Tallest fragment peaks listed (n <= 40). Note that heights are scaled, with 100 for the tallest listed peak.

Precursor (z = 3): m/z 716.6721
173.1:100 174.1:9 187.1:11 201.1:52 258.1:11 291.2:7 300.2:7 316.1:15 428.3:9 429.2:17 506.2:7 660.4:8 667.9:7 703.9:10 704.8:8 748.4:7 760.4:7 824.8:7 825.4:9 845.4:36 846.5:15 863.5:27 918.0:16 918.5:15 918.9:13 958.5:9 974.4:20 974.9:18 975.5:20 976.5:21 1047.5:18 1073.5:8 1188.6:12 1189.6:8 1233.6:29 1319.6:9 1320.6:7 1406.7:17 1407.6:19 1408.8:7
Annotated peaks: y3 (291.2), y4 (428.3), y9 (845.4), y10 (958.5), y11 (1073.5), y12 (1188.6), y13 (1319.6), y14 (1406.7), y14 2+ (703.9), y15 2+ (760.4), y16 2+ (824.8), y18 2+ (918.0), y19 2+ (974.4), b2 (201.1), a2 (173.1), a10 (1047.5), y9 M+1 (846.5), y12 M+1 (1189.6), y13 M+1 (1320.6), y14 M+1 (1407.6)
Hits: {"TVLGEEISMDDLGGAMTHGSK": "almost certain"}
Chemical formula: C88H146N24O34S2
Calculated monoisotopic mass: 2146.9875 Da
Mass error: +3.3 ppm
Share of listed intensity explained: 59%
Bonds covered: 12 of 20
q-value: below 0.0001

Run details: Taxon: Nitrosopumilus maritimus SCM1. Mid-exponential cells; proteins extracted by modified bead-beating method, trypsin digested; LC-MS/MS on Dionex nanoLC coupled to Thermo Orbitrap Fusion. Proteolysis was carried out with trypsin. The instrument was Orbitrap Fusion. Fragments were measured at unit resolution, so match them within 0.5 m/z.